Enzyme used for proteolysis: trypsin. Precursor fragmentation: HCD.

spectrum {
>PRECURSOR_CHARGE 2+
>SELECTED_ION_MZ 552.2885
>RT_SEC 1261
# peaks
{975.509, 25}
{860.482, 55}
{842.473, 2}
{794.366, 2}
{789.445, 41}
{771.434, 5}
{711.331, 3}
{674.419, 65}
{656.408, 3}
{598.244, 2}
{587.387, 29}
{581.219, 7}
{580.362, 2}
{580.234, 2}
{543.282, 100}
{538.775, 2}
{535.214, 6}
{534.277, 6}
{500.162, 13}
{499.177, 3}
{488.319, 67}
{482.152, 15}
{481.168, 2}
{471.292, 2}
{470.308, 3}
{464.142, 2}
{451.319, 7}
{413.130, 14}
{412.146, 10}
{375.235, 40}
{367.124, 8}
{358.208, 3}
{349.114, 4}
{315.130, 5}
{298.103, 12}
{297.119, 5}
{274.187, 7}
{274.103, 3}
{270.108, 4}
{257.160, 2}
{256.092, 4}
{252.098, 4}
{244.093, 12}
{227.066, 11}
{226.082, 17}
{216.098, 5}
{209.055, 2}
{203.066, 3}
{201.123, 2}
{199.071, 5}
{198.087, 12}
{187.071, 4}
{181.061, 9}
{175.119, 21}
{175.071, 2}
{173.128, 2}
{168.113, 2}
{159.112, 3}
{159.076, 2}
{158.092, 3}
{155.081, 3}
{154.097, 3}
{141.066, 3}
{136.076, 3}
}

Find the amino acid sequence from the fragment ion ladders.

The precursor ion (m/z 552.2885, charge 2+) has a neutral mass of 1102.562 Da.

y-ion series, C-terminus onward, starting at 19.018 (water plus a proton):
y1 175.119: +156.101 = R
y2 274.187: +99.068 = V
y3 375.235: +101.048 = T
y4 488.319: +113.084 = L/I
y5 587.387: +99.068 = V
y6 674.419: +87.032 = S
y7 789.445: +115.026 = D
y8 860.482: +71.037 = A
y9 975.509: +115.027 = D
Last y ion to whole peptide (MH+): 128.06 = Q

b ladder as read from the N-terminus, with a proton (1.007) as the base:
b2 244.093: +243.086 = a gap, perhaps D + Q, or E + N, or G + W
b3 315.130: +71.037 = A

The peptide matched here is QDADSVITVR; its mass is calculated as 1102.562 Da. These steps cannot tell L from I.

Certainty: very high, 99%
Marked peaks: 158.092: y1-NH3, 159.076: int(DA-CO), 173.128: int(TV-CO), 175.071: int(DS-CO), 175.119: y1, 187.071: int(DA), 201.123: int(TV), 203.066: int(DS), 216.098: a2, 226.082: b2-H2O, 227.066: b2-NH3, 244.093: b2, 256.092: int(ADS-H2O), 257.160: y2-NH3, 274.103: int(ADS), 274.187: y2, 297.119: b3-H2O, 298.103: b3-NH3, 315.130: b3, 358.208: y3-NH3, 375.235: y3, 412.146: b4-H2O, 413.130: b4-NH3, 470.308: y4-H2O, 471.292: y4-NH3, 488.319: y4, 499.177: b5-H2O, 500.162: b5-NH3, 543.282: parent-H2O 2+, 587.387: y5, 598.244: b6-H2O, 656.408: y6-H2O, 674.419: y6, 711.331: b7-H2O, 771.434: y7-H2O, 789.445: y7, 842.473: y8-H2O, 860.482: y8, 975.509: y9